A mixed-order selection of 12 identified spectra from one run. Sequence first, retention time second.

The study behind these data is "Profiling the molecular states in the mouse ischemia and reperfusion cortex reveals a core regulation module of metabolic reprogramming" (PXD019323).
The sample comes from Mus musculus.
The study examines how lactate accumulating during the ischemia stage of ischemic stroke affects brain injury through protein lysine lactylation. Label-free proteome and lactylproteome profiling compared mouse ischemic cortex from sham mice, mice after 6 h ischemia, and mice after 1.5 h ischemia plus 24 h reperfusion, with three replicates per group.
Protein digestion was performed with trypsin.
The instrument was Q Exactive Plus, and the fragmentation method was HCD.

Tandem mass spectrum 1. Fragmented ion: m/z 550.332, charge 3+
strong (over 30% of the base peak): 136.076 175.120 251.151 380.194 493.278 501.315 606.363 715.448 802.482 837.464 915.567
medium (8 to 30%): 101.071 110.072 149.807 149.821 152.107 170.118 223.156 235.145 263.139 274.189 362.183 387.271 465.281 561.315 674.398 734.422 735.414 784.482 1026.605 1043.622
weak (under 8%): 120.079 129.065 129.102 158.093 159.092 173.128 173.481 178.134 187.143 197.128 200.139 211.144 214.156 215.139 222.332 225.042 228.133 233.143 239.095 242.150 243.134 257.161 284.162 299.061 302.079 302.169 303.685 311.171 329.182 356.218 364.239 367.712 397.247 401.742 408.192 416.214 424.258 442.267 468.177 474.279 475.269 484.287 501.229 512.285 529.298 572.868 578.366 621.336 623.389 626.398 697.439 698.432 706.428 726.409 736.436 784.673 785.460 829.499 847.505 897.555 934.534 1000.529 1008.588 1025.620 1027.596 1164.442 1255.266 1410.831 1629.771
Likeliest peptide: HLEILQLSK[hydroxyisobutyryl]NLVR - fairly high, 90%
Ion assignments: 101.071 -> imm Q; 110.072 -> imm H; 158.093 -> y(1)-NH3; 175.120 -> y(1); 200.139 -> int. NL-CO; 214.156 -> int. LQ-CO; 215.139 -> int. LE-CO; 223.156 -> a(2); 228.133 -> int. NL; 233.143 -> b(2)-H2O; 242.150 -> int. LQ; 243.134 -> int. LE; 251.151 -> b(2); 257.161 -> y(2)-NH3; 274.189 -> y(2); 284.162 -> int. SK[hydroxyisobutyryl]-H2O; 302.169 -> int. SK[hydroxyisobutyryl]; 303.685 -> b(5)^2; 329.182 -> int. K[hydroxyisobutyryl]N; 356.218 -> int. LEI; 362.183 -> b(3)-H2O; 367.712 -> b(6)^2; 380.194 -> b(3); 387.271 -> y(3); 401.742 -> y(6)^2; 416.214 -> int. SK[hydroxyisobutyryl]N; 424.258 -> b(7)^2; 442.267 -> int. K[hydroxyisobutyryl]NL; 465.281 -> a(4); 475.269 -> b(4)-H2O; 484.287 -> y(4)-NH3; 493.278 -> b(4); 501.315 -> y(4); 529.298 -> int. LSK[hydroxyisobutyryl]N; 578.366 -> a(5); 606.363 -> b(5); 626.398 -> y(10)-H2O^2; 706.428 -> a(6); 715.448 -> y(5); 734.422 -> b(6); 785.460 -> y(6)-NH3; 802.482 -> y(6); 829.499 -> b(7)-H2O; 847.505 -> b(7); 897.555 -> y(7)-H2O; 915.567 -> y(7); 934.534 -> b(8); 1025.620 -> y(8)-H2O; 1026.605 -> y(8)-NH3; 1043.622 -> y(8)
RT (min): 38.9

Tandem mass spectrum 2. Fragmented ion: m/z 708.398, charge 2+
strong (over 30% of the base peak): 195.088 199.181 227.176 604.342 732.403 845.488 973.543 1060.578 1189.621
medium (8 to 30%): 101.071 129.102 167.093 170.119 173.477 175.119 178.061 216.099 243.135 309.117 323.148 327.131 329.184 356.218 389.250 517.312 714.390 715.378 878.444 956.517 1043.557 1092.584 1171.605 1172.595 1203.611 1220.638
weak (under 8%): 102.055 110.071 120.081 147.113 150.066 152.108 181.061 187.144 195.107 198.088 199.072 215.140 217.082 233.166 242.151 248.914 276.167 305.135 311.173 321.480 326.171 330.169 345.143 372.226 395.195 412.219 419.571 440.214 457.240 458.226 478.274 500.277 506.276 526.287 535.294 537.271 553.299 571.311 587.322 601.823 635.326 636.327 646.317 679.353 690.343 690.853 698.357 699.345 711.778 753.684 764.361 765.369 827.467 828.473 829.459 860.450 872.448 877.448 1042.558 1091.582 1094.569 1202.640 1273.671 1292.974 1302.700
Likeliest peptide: LLESQLQSQK[hydroxyisobutyryl]R - fairly high, 90%
Ion assignments: 101.071 -> imm Q; 102.055 -> imm E; 175.119 -> y(1); 198.088 -> int. SQ-H2O; 199.072 -> int. ES-H2O; 199.181 -> a(2); 215.140 -> int. LE-CO; 216.099 -> int. SQ; 217.082 -> int. ES; 227.176 -> b(2); 242.151 -> int. QL; 243.135 -> int. LE; 311.173 -> int. SQL-H2O; 327.131 -> int. ESQ-H2O; 329.184 -> int. SQL; 330.169 -> int. LES; 345.143 -> int. ESQ; 356.218 -> b(3); 372.226 -> y(2)-NH3; 389.250 -> y(2); 457.240 -> int. SQLQ; 458.226 -> int. LESQ; 478.274 -> y(7)-H2O^2; 517.312 -> y(3); 553.299 -> b(5)-H2O; 571.311 -> b(5); 587.322 -> y(4)-NH3; 604.342 -> y(4); 714.390 -> y(5)-H2O; 715.378 -> y(5)-NH3; 732.403 -> y(5); 845.488 -> y(6); 956.517 -> y(7)-NH3; 973.543 -> y(7); 1042.558 -> y(8)-H2O; 1043.557 -> y(8)-NH3; 1060.578 -> y(8); 1171.605 -> y(9)-H2O; 1172.595 -> y(9)-NH3; 1189.621 -> y(9); 1302.700 -> y(10)
RT (min): 17.9

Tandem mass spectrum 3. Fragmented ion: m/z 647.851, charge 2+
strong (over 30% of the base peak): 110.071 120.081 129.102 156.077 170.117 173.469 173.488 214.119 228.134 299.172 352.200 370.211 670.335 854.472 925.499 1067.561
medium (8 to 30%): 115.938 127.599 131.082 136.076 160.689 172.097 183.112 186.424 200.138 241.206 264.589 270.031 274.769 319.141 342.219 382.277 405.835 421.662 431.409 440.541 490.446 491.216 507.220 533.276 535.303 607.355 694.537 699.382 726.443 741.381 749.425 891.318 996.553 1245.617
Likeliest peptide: AGVAAALAHK[hydroxyisobutyryl]YH - fairly high, 90%
Ion assignments: 110.071 -> imm H; 136.076 -> imm Y; 156.077 -> y(1); 200.138 -> a(3); 214.119 -> int. AAA; 228.134 -> b(3); 299.172 -> b(4); 319.141 -> y(2); 352.200 -> b(5)-H2O; 370.211 -> b(5); 533.276 -> y(3); 607.355 -> b(8)-H2O; 670.335 -> y(4); 741.381 -> y(5); 925.499 -> y(7); 1067.561 -> y(9)
RT (min): 28.8

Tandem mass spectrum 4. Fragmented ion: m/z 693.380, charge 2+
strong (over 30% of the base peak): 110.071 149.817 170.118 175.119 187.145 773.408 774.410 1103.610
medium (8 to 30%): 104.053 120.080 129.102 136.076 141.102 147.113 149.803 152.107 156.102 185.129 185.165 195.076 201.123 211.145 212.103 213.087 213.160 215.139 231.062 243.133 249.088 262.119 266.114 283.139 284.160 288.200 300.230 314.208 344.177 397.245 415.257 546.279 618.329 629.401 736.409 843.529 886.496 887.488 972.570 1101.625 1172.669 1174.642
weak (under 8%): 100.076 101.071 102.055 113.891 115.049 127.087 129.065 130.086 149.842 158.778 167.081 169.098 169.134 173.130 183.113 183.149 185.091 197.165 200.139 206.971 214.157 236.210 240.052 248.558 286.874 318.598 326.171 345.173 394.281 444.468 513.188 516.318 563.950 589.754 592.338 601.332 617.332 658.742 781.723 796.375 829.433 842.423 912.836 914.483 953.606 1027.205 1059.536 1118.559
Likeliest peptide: NPAMEK[hydroxyisobutyryl]LELVR - fairly high, 90%
Ion assignments: 102.055 -> imm E; 104.053 -> imm M; 175.119 -> y(1); 195.076 -> b(2)-NH3; 212.103 -> b(2); 266.114 -> b(3)-NH3; 283.139 -> b(3); 516.318 -> y(4); 629.401 -> y(5); 843.529 -> y(6); 972.570 -> y(7); 1103.610 -> y(8); 1174.642 -> y(9)
RT (min): 33.0

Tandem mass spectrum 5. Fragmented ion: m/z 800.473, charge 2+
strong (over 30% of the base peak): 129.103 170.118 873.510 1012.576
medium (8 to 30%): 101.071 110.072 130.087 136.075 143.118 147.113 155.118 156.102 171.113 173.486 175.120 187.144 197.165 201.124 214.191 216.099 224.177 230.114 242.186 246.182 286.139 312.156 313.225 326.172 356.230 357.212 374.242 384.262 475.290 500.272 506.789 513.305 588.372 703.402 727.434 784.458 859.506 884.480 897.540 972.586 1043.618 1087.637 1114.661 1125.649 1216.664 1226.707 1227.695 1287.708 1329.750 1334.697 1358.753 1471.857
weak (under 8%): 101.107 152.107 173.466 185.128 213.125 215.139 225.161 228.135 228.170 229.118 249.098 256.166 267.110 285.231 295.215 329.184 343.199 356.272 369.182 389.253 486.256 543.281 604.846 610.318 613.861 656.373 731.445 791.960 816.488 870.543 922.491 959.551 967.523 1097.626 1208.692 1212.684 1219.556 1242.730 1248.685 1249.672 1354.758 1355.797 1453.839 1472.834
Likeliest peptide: KLAAEK[hydroxyisobutyryl]GIDLTQVK - fairly high, 90%
Ion assignments: 101.071 -> imm Q; 101.107 -> a(1); 129.103 -> y(1)-H2O; 130.087 -> y(1)-NH3; 143.118 -> int. GI-CO; 147.113 -> y(1); 171.113 -> int. GI; 185.128 -> int. LA; 187.144 -> int. LT-CO; 201.124 -> int. ID-CO; 214.191 -> a(2); 215.139 -> int. LT; 224.177 -> b(2)-H2O; 225.161 -> b(2)-NH3; 228.135 -> int. QV; 228.170 -> y(2)-H2O; 229.118 -> int. ID; 230.114 -> int. TQ; 242.186 -> b(2); 246.182 -> y(2); 256.166 -> int. LAA; 285.231 -> a(3); 286.139 -> int. GID; 295.215 -> b(3)-H2O; 313.225 -> b(3); 329.184 -> int. TQV; 343.199 -> int. LTQ; 356.230 -> y(3)-H2O; 357.212 -> y(3)-NH3; 374.242 -> y(3); 384.262 -> b(4); 475.290 -> y(4); 486.256 -> int. AAEK[hydroxyisobutyryl]; 500.272 -> int. K[hydroxyisobutyryl]GID; 506.789 -> b(9)^2; 513.305 -> b(5); 588.372 -> y(5); 604.846 -> b(11)-H2O^2; 613.861 -> b(11)^2; 703.402 -> y(6); 727.434 -> b(6); 784.458 -> b(7); 791.960 -> prec-NH3^2; 816.488 -> y(7); 873.510 -> y(8); 897.540 -> b(8); 1012.576 -> b(9); 1087.637 -> y(9); 1125.649 -> b(10); 1208.692 -> b(11)-H2O; 1216.664 -> y(10); 1226.707 -> b(11); 1287.708 -> y(11); 1354.758 -> b(12); 1358.753 -> y(12); 1453.839 -> b(13); 1471.857 -> y(13)
RT (min): 24.2

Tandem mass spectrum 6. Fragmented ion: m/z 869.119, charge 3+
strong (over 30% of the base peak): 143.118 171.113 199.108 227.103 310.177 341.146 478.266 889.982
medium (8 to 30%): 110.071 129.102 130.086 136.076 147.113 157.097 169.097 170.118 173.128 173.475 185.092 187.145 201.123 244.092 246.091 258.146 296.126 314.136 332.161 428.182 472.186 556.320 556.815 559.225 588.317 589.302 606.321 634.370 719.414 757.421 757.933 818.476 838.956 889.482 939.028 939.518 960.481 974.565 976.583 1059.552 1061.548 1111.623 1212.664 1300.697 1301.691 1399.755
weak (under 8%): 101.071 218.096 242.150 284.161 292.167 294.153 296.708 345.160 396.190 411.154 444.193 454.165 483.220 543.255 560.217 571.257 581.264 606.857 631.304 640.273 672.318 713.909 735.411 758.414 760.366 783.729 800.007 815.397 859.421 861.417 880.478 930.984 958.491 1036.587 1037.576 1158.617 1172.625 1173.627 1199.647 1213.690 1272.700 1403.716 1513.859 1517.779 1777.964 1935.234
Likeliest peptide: AVSPENMVTYSK[hydroxyisobutyryl]THGVVIQPAYK - fairly high, 90%
Ion assignments: 101.071 -> imm Q; 110.071 -> imm H; 129.102 -> y(1)-H2O; 130.086 -> y(1)-NH3; 136.076 -> imm Y; 143.118 -> a(2); 147.113 -> y(1); 157.097 -> int. GV; 169.097 -> int. PA; 171.113 -> b(2); 173.128 -> int. VT-CO; 185.092 -> int. SP; 199.108 -> int. PE-CO; 201.123 -> int. VT; 218.096 -> int. NM-CO; 227.103 -> int. PE; 242.150 -> int. IQ; 244.092 -> int. EN; 246.091 -> int. NM; 258.146 -> b(3); 284.161 -> int. VSP; 292.167 -> y(2)-H2O; 296.126 -> int. SPE-H2O; 310.177 -> y(2); 314.136 -> int. SPE; 332.161 -> int. PAY; 341.146 -> int. PEN; 345.160 -> int. NMV; 428.182 -> int. SPEN; 472.186 -> int. PENM; 478.266 -> y(4); 556.320 -> y(10)^2; 571.257 -> int. PENMV; 581.264 -> b(6)-NH3; 589.302 -> y(5)-NH3; 606.321 -> y(5); 713.909 -> y(12)^2; 719.414 -> y(6); 757.421 -> y(13)^2; 818.476 -> y(7); 838.956 -> y(14)^2; 880.478 -> y(15)-H2O^2; 889.482 -> y(15)^2; 889.982 -> y(15)^2 isotope; 939.028 -> y(16)^2; 974.565 -> y(9); 1061.548 -> y(18)^2; 1111.623 -> y(10); 1212.664 -> y(11); 1513.859 -> y(13); 1777.964 -> y(15)
RT (min): 33.4

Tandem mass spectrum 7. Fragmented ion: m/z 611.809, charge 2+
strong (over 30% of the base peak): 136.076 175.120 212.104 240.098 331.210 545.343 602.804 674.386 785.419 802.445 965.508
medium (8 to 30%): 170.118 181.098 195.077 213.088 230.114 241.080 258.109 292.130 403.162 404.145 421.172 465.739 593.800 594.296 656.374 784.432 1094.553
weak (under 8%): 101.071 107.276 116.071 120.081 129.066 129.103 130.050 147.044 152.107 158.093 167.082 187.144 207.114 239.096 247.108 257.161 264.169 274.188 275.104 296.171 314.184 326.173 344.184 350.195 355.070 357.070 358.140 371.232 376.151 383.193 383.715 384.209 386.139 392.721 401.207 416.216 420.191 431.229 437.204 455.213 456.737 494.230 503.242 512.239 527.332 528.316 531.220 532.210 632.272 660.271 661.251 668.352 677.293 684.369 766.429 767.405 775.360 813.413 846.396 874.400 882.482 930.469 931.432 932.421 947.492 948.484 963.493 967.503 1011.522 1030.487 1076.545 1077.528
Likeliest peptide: QEYQEK[hydroxyisobutyryl]GVR - fairly high, 90%
Ion assignments: 101.071 -> a(1); 136.076 -> imm Y; 158.093 -> y(1)-NH3; 175.120 -> y(1); 230.114 -> a(2); 240.098 -> b(2)-H2O; 241.080 -> b(2)-NH3; 257.161 -> y(2)-NH3; 258.109 -> b(2); 274.188 -> y(2); 292.130 -> int. YQ; 314.184 -> y(3)-NH3; 326.173 -> int. EK[hydroxyisobutyryl]-H2O; 331.210 -> y(3); 344.184 -> int. EK[hydroxyisobutyryl]; 371.232 -> int. K[hydroxyisobutyryl]GV; 383.193 -> int. EK[hydroxyisobutyryl]G-H2O; 392.721 -> y(6)-H2O^2; 401.207 -> int. EK[hydroxyisobutyryl]G; 403.162 -> b(3)-H2O; 404.145 -> b(3)-NH3; 421.172 -> b(3); 527.332 -> y(4)-H2O; 528.316 -> y(4)-NH3; 531.220 -> b(4)-H2O; 532.210 -> b(4)-NH3; 545.343 -> y(4); 602.804 -> prec-H2O^2; 656.374 -> y(5)-H2O; 660.271 -> b(5)-H2O; 661.251 -> b(5)-NH3; 674.386 -> y(5); 784.432 -> y(6)-H2O; 785.419 -> y(6)-NH3; 802.445 -> y(6); 874.400 -> b(6)-H2O; 947.492 -> y(7)-H2O; 948.484 -> y(7)-NH3; 965.508 -> y(7); 1030.487 -> b(8)-H2O; 1076.545 -> y(8)-H2O; 1077.528 -> y(8)-NH3; 1094.553 -> y(8)
RT (min): 9.5

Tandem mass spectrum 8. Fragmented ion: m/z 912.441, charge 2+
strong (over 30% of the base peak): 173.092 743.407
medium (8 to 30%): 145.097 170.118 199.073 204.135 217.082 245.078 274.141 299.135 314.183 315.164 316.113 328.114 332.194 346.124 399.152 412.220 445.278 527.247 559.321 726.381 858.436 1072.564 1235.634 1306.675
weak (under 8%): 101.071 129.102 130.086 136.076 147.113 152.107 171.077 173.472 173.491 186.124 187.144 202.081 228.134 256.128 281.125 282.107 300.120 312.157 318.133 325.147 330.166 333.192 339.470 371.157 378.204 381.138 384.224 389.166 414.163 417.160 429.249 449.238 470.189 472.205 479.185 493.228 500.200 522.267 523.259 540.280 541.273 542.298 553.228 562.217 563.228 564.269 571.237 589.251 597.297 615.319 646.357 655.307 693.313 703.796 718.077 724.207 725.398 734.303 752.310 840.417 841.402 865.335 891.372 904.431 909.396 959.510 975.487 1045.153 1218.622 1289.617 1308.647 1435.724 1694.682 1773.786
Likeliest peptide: TATDEAYK[hydroxyisobutyryl]DPSNLQGK - fairly high, 90%
Ion assignments: 101.071 -> imm Q; 129.102 -> y(1)-H2O; 130.086 -> y(1)-NH3; 136.076 -> imm Y; 145.097 -> a(2); 147.113 -> y(1); 173.092 -> b(2); 186.124 -> y(2)-H2O; 199.073 -> int. TD-H2O; 202.081 -> int. SN; 204.135 -> y(2); 217.082 -> int. TD; 228.134 -> int. NL; 245.078 -> int. DE; 256.128 -> b(3)-H2O; 274.141 -> b(3); 281.125 -> int. PSN-H2O; 282.107 -> int. DPS-H2O; 299.135 -> int. PSN; 300.120 -> int. DPS; 314.183 -> y(3)-H2O; 315.164 -> y(3)-NH3; 316.113 -> int. DEA; 328.114 -> int. TDE-H2O; 330.166 -> int. K[hydroxyisobutyryl]D; 332.194 -> y(3); 346.124 -> int. TDE; 371.157 -> b(4)-H2O; 378.204 -> int. YK[hydroxyisobutyryl]; 389.166 -> b(4); 412.220 -> int. PSNL; 414.163 -> int. DPSN; 417.160 -> int. ATDE; 445.278 -> y(4); 449.238 -> int. AYK[hydroxyisobutyryl]; 493.228 -> int. YK[hydroxyisobutyryl]D; 500.200 -> b(5)-H2O; 540.280 -> int. PSNLQ; 542.298 -> y(5)-NH3; 559.321 -> y(5); 564.269 -> int. AYK[hydroxyisobutyryl]D; 571.237 -> b(6)-H2O; 589.251 -> b(6); 597.297 -> int. PSNLQG; 646.357 -> y(6); 725.398 -> y(7)-H2O; 726.381 -> y(7)-NH3; 734.303 -> b(7)-H2O; 743.407 -> y(7); 752.310 -> b(7); 840.417 -> y(8)-H2O; 841.402 -> y(8)-NH3; 858.436 -> y(8); 1072.564 -> y(9); 1218.622 -> y(10)-NH3; 1235.634 -> y(10); 1306.675 -> y(11); 1435.724 -> y(12)
RT (min): 16.7

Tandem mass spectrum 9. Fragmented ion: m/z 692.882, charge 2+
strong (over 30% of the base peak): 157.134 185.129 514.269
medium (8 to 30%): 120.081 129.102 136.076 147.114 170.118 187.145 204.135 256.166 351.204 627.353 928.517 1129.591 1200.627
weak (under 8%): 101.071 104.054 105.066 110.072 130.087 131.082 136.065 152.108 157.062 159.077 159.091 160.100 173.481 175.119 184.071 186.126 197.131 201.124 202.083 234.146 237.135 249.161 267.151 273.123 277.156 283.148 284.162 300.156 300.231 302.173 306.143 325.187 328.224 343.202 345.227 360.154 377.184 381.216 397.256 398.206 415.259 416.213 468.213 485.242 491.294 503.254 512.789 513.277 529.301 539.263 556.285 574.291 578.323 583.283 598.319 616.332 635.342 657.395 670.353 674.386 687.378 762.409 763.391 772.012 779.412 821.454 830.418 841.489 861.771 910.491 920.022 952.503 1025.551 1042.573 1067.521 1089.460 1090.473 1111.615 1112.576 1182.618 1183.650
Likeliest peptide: AIASNSK[hydroxyisobutyryl]IYFGK - fairly high, 90%
Ion assignments: 120.081 -> imm F; 129.102 -> y(1)-H2O; 130.087 -> y(1)-NH3; 131.082 -> int. AS-CO; 136.076 -> imm Y; 147.114 -> y(1); 157.134 -> a(2); 159.077 -> int. AS; 184.071 -> int. SN-H2O; 185.129 -> b(2); 186.126 -> y(2)-H2O; 202.083 -> int. SN; 204.135 -> y(2); 249.161 -> int. IY-CO; 256.166 -> b(3); 277.156 -> int. IY; 284.162 -> int. SK[hydroxyisobutyryl]-H2O; 300.231 -> int. K[hydroxyisobutyryl]I-CO; 302.173 -> int. SK[hydroxyisobutyryl]; 325.187 -> b(4)-H2O; 328.224 -> int. K[hydroxyisobutyryl]I; 343.202 -> b(4); 351.204 -> y(3); 360.154 -> int. ASNS; 398.206 -> int. NSK[hydroxyisobutyryl]-H2O; 415.259 -> int. SK[hydroxyisobutyryl]I; 416.213 -> int. NSK[hydroxyisobutyryl]; 513.277 -> y(8)-NH3^2; 514.269 -> y(4); 529.301 -> int. NSK[hydroxyisobutyryl]I; 578.323 -> int. SK[hydroxyisobutyryl]IY; 627.353 -> y(5); 841.489 -> y(6); 928.517 -> y(7); 1112.576 -> y(9)-NH3; 1129.591 -> y(9); 1182.618 -> y(10)-H2O; 1200.627 -> y(10)
RT (min): 25.3

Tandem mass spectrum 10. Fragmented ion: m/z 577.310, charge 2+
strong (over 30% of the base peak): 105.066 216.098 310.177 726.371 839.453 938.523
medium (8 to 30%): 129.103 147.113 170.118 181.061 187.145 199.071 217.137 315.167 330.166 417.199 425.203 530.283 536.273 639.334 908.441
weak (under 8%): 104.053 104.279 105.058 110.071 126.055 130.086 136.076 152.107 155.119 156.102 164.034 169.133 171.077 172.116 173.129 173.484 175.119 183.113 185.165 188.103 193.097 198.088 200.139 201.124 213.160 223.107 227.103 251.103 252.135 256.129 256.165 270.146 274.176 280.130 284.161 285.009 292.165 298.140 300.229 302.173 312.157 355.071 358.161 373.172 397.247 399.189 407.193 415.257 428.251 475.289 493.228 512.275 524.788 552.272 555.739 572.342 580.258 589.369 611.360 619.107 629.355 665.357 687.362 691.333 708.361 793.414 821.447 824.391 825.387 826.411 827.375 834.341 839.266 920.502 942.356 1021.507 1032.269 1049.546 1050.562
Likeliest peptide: SQVLSK[hydroxyisobutyryl]DYK - fairly high, 90%
Ion assignments: 129.103 -> y(1)-H2O; 130.086 -> y(1)-NH3; 136.076 -> imm Y; 147.113 -> y(1); 173.129 -> int. LS-CO; 183.113 -> int. LS-H2O; 185.165 -> int. VL-CO; 188.103 -> a(2); 198.088 -> b(2)-H2O; 199.071 -> b(2)-NH3; 201.124 -> int. LS; 213.160 -> int. VL; 216.098 -> b(2); 274.176 -> int. SK[hydroxyisobutyryl]-CO; 284.161 -> int. SK[hydroxyisobutyryl]-H2O; 292.165 -> y(2)-H2O; 298.140 -> b(3)-NH3; 302.173 -> int. SK[hydroxyisobutyryl]; 310.177 -> y(2); 315.167 -> b(3); 330.166 -> int. K[hydroxyisobutyryl]D; 397.247 -> int. LSK[hydroxyisobutyryl]-H2O; 399.189 -> int. SK[hydroxyisobutyryl]D-H2O; 407.193 -> y(3)-H2O; 415.257 -> int. LSK[hydroxyisobutyryl]; 417.199 -> int. SK[hydroxyisobutyryl]D; 425.203 -> y(3); 428.251 -> b(4); 493.228 -> int. K[hydroxyisobutyryl]DY; 524.788 -> y(8)-H2O^2; 530.283 -> int. LSK[hydroxyisobutyryl]D; 580.258 -> int. SK[hydroxyisobutyryl]DY; 639.334 -> y(4); 708.361 -> y(5)-H2O; 726.371 -> y(5); 821.447 -> y(6)-H2O; 839.453 -> y(6); 920.502 -> y(7)-H2O; 938.523 -> y(7); 1049.546 -> y(8)-NH3
RT (min): 15.3

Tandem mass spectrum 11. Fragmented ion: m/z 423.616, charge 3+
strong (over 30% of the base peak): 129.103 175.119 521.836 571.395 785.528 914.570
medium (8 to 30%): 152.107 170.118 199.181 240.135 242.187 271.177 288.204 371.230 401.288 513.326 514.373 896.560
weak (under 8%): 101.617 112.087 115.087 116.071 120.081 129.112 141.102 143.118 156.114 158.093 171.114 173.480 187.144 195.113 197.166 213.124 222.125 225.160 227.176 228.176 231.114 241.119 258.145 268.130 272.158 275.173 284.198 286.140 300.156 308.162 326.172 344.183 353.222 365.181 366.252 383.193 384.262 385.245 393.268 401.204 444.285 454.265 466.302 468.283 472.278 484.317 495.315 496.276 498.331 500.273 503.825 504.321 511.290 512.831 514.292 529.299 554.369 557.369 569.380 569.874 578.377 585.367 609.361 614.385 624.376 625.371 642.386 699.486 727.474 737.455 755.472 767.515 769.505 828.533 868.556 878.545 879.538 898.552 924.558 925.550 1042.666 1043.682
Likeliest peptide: LLKEK[hydroxyisobutyryl]GLLLR - fairly high, 90%
Ion assignments: 112.087 -> imm R-NH3; 143.118 -> int. GL-CO; 158.093 -> y(1)-NH3; 171.114 -> int. GL; 175.119 -> y(1); 199.181 -> a(2); 227.176 -> b(2); 240.135 -> int. KE-H2O; 242.187 -> int. LK; 258.145 -> int. KE; 271.177 -> y(2)-NH3; 284.198 -> int. GLL; 288.204 -> y(2); 326.172 -> int. EK[hydroxyisobutyryl]-H2O; 344.183 -> int. EK[hydroxyisobutyryl]; 353.222 -> int. LKE-H2O; 371.230 -> int. LKE; 383.193 -> int. EK[hydroxyisobutyryl]G-H2O; 384.262 -> y(3)-NH3; 385.245 -> int. K[hydroxyisobutyryl]GL; 393.268 -> y(6)^2; 401.204 -> int. EK[hydroxyisobutyryl]G; 401.288 -> y(3); 454.265 -> int. KEK[hydroxyisobutyryl]-H2O; 466.302 -> b(4)-H2O; 472.278 -> int. KEK[hydroxyisobutyryl]; 484.317 -> b(4); 498.331 -> int. K[hydroxyisobutyryl]GLL; 512.831 -> y(8)-H2O^2; 513.326 -> y(8)-NH3^2; 514.292 -> int. EK[hydroxyisobutyryl]GL; 514.373 -> y(4); 521.836 -> y(8)^2; 529.299 -> int. KEK[hydroxyisobutyryl]G; 554.369 -> y(5)-NH3; 571.395 -> y(5); 578.377 -> y(9)^2; 585.367 -> int. LKEK[hydroxyisobutyryl]; 727.474 -> a(6); 737.455 -> b(6)-H2O; 755.472 -> b(6); 785.528 -> y(6); 868.556 -> b(7); 896.560 -> y(7)-H2O; 914.570 -> y(7); 1042.666 -> y(8)
RT (min): 26.9

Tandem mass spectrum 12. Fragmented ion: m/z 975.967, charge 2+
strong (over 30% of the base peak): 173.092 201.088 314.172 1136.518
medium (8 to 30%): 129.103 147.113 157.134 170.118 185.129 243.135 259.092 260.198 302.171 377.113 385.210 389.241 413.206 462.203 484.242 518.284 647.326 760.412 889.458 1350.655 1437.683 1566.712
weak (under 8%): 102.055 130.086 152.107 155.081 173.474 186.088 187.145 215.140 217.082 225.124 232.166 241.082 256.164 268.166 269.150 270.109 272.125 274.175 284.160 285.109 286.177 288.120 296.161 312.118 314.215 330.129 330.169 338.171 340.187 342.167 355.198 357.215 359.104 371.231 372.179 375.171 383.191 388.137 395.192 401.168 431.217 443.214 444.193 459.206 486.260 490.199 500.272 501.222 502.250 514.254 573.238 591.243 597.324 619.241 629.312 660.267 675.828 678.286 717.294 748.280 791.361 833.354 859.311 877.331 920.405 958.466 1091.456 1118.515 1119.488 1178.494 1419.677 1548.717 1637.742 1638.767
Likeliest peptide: AELAESK[hydroxyisobutyryl]C[Carbamidomethyl]SELEEELK - fairly high, 90%
Ion assignments: 102.055 -> imm E; 129.103 -> y(1)-H2O; 130.086 -> y(1)-NH3; 147.113 -> y(1); 157.134 -> int. LA-CO; 173.092 -> a(2); 185.129 -> int. LA; 201.088 -> b(2); 215.140 -> int. EL-CO; 217.082 -> int. ES; 225.124 -> int. EL-H2O; 241.082 -> int. EE-H2O; 243.135 -> int. EL; 259.092 -> int. EE; 260.198 -> y(2); 270.109 -> int. AES-H2O; 274.175 -> int. SK[hydroxyisobutyryl]-CO; 284.160 -> int. SK[hydroxyisobutyryl]-H2O; 286.177 -> a(3); 288.120 -> int. AES; 296.161 -> b(3)-H2O; 302.171 -> int. SK[hydroxyisobutyryl]; 314.172 -> b(3); 330.169 -> int. SEL; 357.215 -> a(4); 359.104 -> int. C[Carbamidomethyl]SE-H2O; 371.231 -> y(3)-H2O; 372.179 -> int. ELE; 375.171 -> int. K[hydroxyisobutyryl]C[Carbamidomethyl]; 377.113 -> int. C[Carbamidomethyl]SE; 385.210 -> b(4); 388.137 -> int. EEE; 389.241 -> y(3); 413.206 -> int. ESK[hydroxyisobutyryl]-H2O; 431.217 -> int. ESK[hydroxyisobutyryl]; 443.214 -> int. ELAE; 444.193 -> int. SK[hydroxyisobutyryl]C[Carbamidomethyl]-H2O; 462.203 -> int. SK[hydroxyisobutyryl]C[Carbamidomethyl]; 486.260 -> a(5); 490.199 -> int. C[Carbamidomethyl]SEL; 500.272 -> y(4)-H2O; 501.222 -> int. ELEE; 502.250 -> int. AESK[hydroxyisobutyryl]; 514.254 -> b(5); 518.284 -> y(4); 591.243 -> int. ESK[hydroxyisobutyryl]C[Carbamidomethyl]; 629.312 -> y(5)-H2O; 647.326 -> y(5); 675.828 -> y(10)^2; 760.412 -> y(6); 889.458 -> y(7); 1118.515 -> y(9)-H2O; 1119.488 -> y(9)-NH3; 1136.518 -> y(9); 1350.655 -> y(10); 1419.677 -> y(11)-H2O; 1437.683 -> y(11); 1548.717 -> y(12)-H2O; 1566.712 -> y(12)
RT (min): 30.4